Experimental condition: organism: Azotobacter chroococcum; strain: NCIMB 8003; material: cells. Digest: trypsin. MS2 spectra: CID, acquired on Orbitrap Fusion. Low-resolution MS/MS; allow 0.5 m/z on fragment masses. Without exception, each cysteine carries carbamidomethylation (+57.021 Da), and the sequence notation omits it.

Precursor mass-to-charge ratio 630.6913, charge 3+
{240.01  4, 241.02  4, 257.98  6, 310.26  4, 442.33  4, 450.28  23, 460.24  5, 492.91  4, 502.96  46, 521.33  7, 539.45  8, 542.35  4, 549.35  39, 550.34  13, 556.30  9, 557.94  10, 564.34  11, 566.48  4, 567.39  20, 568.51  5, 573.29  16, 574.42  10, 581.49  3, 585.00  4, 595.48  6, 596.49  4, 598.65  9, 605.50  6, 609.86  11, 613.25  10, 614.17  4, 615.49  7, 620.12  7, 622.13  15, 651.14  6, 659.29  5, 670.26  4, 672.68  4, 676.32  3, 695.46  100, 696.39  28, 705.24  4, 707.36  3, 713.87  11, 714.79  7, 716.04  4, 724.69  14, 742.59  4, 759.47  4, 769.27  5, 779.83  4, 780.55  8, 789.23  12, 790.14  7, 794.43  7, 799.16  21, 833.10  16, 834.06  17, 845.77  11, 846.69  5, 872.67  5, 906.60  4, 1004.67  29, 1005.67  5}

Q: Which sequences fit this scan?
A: SLIEGQKVEFSVIQGQK (almost certain, 99%)

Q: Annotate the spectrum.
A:
* 460.24 = y(4)
* 492.91 = b(9)²⁺
* 556.30 = y(5)-NH3
* 564.34 = y(15)³⁺
* 566.48 = b(10)²⁺
* 573.29 = y(5)
* 609.86 = b(11)²⁺
* 695.46 = y(12)²⁺
* 724.69 = y(13)²⁺
* 759.47 = y(7)
* 789.23 = y(14)²⁺
* 845.77 = y(15)²⁺
* 872.67 = b(16)²⁺
* 906.60 = y(8)

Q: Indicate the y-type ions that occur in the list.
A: y4, y5, y7, y8, y12, y13, y14 and y15.